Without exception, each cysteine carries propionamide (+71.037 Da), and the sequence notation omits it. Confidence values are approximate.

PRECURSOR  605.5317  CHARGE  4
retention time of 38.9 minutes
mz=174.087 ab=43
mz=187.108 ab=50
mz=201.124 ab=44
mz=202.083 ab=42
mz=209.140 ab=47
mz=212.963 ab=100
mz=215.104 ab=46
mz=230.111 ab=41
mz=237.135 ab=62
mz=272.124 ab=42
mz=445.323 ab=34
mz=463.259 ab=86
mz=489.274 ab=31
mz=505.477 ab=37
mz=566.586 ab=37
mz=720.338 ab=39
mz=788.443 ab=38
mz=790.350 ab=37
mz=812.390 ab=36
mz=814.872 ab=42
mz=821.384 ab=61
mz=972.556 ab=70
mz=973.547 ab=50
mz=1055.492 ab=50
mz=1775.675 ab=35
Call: VDGVTQSSSNFQNSFTDQDSKK
How sure: weak
Measured neutral mass: 2418.098 Da
Peak identities: {"y7": 821.384, "y9": 1055.492, "a2": 187.108, "b2": 215.104, "b3": 272.124, "y14-NH3^2": 814.872, "y6": 720.338}

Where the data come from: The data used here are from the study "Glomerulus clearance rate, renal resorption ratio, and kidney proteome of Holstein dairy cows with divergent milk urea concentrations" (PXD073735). The sample analysed here came from Bos taurus. Sample conditions: strain: German Holstein; material: kidney cortex and medulla; medium: total mixed ration, 15% crude protein. The enzyme used for digestion was trypsin. Mass spectrometer: Q Exactive HF.